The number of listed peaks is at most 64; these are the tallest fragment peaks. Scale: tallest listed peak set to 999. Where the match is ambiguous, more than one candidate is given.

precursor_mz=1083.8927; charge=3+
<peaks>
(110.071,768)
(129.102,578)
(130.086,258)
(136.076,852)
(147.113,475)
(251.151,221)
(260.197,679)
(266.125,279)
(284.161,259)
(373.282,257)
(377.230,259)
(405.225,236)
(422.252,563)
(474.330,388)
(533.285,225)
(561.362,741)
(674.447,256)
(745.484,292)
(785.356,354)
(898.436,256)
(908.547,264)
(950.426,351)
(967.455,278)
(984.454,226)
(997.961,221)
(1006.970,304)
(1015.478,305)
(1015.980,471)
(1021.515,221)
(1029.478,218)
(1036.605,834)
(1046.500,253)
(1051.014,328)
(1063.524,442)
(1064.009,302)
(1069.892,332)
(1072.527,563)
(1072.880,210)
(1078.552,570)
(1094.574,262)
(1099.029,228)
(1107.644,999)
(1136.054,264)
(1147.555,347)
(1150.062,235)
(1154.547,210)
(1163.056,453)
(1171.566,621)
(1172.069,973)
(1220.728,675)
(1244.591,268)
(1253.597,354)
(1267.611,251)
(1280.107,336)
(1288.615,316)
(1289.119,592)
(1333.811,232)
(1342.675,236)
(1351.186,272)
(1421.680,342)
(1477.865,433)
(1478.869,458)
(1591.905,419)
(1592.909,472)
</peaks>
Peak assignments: [(147.113, "y1"), (260.197, "y2"), (373.282, "y3"), (474.330, "y4"), (561.362, "y5"), (674.447, "y6"), (745.484, "y7"), (908.547, "y8"), (1036.605, "y10"), (1107.644, "y11"), (1220.728, "y12"), (1333.811, "y13"), (1477.865, "y15"), (1591.905, "y16"), (1351.186, "y26^2"), (1063.524, "b9"), (1015.478, "b18^2"), (1136.054, "b21^2"), (1171.566, "b22^2"), (1288.615, "b24^2"), (129.102, "y1-18"), (130.086, "y1-17"), (1342.675, "y26-17^2"), (1046.500, "b9-17"), (950.426, "b17-17^2"), (1099.029, "b20-17^2"), (1163.056, "b22-17^2"), (1244.591, "b23-17^2"), (1280.107, "b24-17^2"), (251.151, "int. IH"), (266.125, "int. HQ"), (110.071, "imm. H"), (136.076, "imm. Y"), (1015.980, "b18^2 iso1"), (1172.069, "b22^2 iso1"), (1289.119, "b24^2 iso1"), (1478.869, "y15 iso1"), (1592.909, "y16 iso1")]
Peptide: (+42.01)-KIHQNN(+0.98)GLDTENNHNGSLLAGAYAISTLIK
Confidence in the match: 75%
Competing matches: (+42.01)-KIHQN(+0.98)NGLDTENNHNGSLLAGAYAISTLIK (15%); (+42.01)-KIHQNNGLDTENNHN(+0.98)GSLLAGAYAISTLIK (5%)
The fragments leave the site open.
Neutral mass: 3248.656 Da

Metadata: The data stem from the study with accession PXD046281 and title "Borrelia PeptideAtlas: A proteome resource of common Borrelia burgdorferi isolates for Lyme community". The biological source of the sample is Borreliella burgdorferi. Conditions of this sample: run type: fraction series; strain: B31-5A4; extract: total proteome, high pH reversed-phase fractionation; fraction: fraction 13.